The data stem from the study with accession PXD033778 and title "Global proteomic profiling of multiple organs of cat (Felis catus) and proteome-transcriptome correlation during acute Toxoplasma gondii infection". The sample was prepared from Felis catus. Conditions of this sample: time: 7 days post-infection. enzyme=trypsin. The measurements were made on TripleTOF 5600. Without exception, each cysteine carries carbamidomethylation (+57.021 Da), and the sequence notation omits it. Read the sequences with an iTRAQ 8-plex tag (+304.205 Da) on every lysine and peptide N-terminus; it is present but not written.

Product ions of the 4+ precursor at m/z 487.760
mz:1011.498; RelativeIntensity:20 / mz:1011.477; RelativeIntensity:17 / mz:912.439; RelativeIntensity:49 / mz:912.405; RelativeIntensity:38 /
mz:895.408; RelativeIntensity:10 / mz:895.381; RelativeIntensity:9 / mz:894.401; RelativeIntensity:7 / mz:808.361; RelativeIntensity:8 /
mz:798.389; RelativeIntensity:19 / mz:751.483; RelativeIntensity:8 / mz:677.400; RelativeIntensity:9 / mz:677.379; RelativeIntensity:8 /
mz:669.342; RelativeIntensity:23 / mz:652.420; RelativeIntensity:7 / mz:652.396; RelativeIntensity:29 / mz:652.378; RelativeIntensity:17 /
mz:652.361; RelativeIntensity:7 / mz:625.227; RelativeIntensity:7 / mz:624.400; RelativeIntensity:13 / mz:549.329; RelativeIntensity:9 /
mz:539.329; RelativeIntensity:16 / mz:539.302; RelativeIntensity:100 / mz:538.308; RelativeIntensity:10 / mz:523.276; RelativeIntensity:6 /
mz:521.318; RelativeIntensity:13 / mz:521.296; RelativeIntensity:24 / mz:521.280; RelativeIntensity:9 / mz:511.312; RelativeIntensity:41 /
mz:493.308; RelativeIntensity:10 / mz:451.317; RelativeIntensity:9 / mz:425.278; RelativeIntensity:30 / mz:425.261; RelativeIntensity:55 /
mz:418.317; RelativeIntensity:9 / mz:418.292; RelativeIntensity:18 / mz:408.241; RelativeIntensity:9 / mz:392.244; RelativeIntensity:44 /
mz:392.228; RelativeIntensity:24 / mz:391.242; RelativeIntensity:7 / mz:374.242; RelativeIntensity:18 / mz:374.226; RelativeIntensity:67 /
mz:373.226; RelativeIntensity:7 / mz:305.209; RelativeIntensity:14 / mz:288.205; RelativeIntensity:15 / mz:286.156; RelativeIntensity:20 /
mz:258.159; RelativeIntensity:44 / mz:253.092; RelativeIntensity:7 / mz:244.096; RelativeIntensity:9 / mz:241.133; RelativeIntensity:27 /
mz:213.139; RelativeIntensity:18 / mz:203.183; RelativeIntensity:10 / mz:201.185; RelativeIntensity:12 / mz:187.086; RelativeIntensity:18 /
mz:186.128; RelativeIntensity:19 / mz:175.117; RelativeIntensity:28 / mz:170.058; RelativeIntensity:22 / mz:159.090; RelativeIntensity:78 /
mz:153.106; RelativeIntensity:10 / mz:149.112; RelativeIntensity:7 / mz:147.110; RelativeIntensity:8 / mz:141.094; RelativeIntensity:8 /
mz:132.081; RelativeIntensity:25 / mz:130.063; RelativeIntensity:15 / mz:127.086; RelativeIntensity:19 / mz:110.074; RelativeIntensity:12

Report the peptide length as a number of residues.
Number of residues: 13.

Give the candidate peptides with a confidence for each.
1. SFLVWVNEEDHLR	99%

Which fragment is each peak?
mz,ion
539.302,b2+
159.090,imm(W)
425.261,y3+
392.244,b1+
258.159,internal VW-CO
511.312,a2+
912.405,y7+
652.396,b3+
175.117,y1+
521.296,b2-H2O+
669.342,y5+
286.156,internal VW
798.389,y6+
213.139,y3++
1011.477,y8+
288.205,y2+
305.209,cleaved tag
624.400,a3+
110.074,imm(H)
408.241,y3-NH3+
895.381,y7-NH3+
253.092,internal DH
894.401,y7-H2O+